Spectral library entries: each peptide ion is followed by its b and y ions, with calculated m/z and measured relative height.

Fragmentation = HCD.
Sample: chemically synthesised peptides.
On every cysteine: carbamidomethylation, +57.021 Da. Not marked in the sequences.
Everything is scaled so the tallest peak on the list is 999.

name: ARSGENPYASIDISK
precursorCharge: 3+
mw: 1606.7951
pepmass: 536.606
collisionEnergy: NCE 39
productMz: [993.525, 946.438, 896.472, 875.401, 733.409, 712.337, 662.372, 615.284, 575.340, 501.242, 497.266, 462.256, 438.204, 372.199, 356.672, 347.229, 315.178, 308.146, 251.124, 234.145, 228.146, 158.092, 147.113]
abundance: [9, 3, 44, 14, 174, 4, 102, 999, 40, 213, 3, 92, 7, 32, 40, 97, 7, 28, 4, 175, 29, 2, 52]
ann: ["y9", "b9", "y8", "b8", "y7", "b7", "y6", "b6", "y5", "b5", "y9^2", "y4", "b8^2", "b4", "b7^2", "y3", "b3", "b6^2", "b5^2", "y2", "b2", "b3^2", "y1"]

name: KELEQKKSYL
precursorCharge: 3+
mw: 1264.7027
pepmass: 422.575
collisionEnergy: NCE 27
productMz: [895.488, 884.520, 766.446, 756.425, 638.387, 628.330, 569.311, 567.811, 510.292, 504.790, 500.271, 486.280, 448.248, 442.764, 383.727, 382.197, 371.229, 319.697, 295.165, 258.145, 132.102]
abundance: [131, 52, 107, 151, 300, 78, 952, 540, 326, 380, 247, 116, 78, 88, 184, 17, 99, 25, 160, 92, 999]
ann: ["y7", "b7", "y6", "b6", "y5", "b5", "y9^2", "b9^2", "y4", "y8^2", "b4", "b8^2", "y7^2", "b7^2", "y6^2", "y3", "b3", "y5^2", "y2", "b2", "y1"]

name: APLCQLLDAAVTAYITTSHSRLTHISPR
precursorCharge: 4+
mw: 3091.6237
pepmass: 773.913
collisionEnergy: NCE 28
productMz: [1152.608, 1149.104, 1056.071, 1053.540, 1020.553, 982.503, 975.519, 973.511, 971.019, 920.495, 911.466, 884.976, 874.455, 803.445, 796.439, 766.405, 746.903, 704.383, 696.379, 683.354, 680.704, 647.682, 645.855, 613.999, 602.339, 590.320, 570.270, 535.966, 498.271, 472.288, 442.212, 359.204, 282.181, 272.172, 175.119, 169.097]
abundance: [67, 69, 78, 410, 213, 317, 53, 66, 999, 683, 319, 966, 47, 774, 193, 77, 963, 90, 307, 125, 67, 294, 111, 80, 97, 92, 60, 65, 37, 43, 36, 37, 108, 38, 170, 82]
ann: ["b11", "y21^2", "y19^2", "b10", "y18^2", "b9", "y26^3", "b27^3", "y17^2", "y16^2", "b8", "y15^2", "b24^3", "y14^2", "b7", "y21^3", "y13^2", "y19^3", "y12^2", "b6", "y18^3", "y17^3", "y11^2", "y16^3", "y10^2", "y15^3", "b5", "y14^3", "y13^3", "y4", "b4", "y3", "b3", "y2", "y1", "b2"]

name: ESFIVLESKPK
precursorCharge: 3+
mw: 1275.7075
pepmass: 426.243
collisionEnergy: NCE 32
productMz: [913.572, 800.488, 701.419, 588.335, 477.234, 459.293, 457.289, 400.747, 372.261, 364.150, 351.213, 244.166, 230.150, 217.082, 147.113]
abundance: [23, 280, 962, 999, 71, 541, 75, 163, 87, 120, 157, 643, 47, 71, 224]
ann: ["y8", "y7", "y6", "y5", "b4", "y4", "y8^2", "y7^2", "y3", "b3", "y6^2", "y2", "y4^2", "b2", "y1"]

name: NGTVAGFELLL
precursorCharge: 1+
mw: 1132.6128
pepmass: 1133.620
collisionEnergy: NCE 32
productMz: [889.441, 776.357, 647.315, 500.246, 443.225, 372.188, 273.119, 245.186, 172.072]
abundance: [480, 624, 316, 365, 639, 492, 999, 404, 344]
ann: ["b9", "b8", "b7", "b6", "b5", "b4", "b3", "y2", "b2"]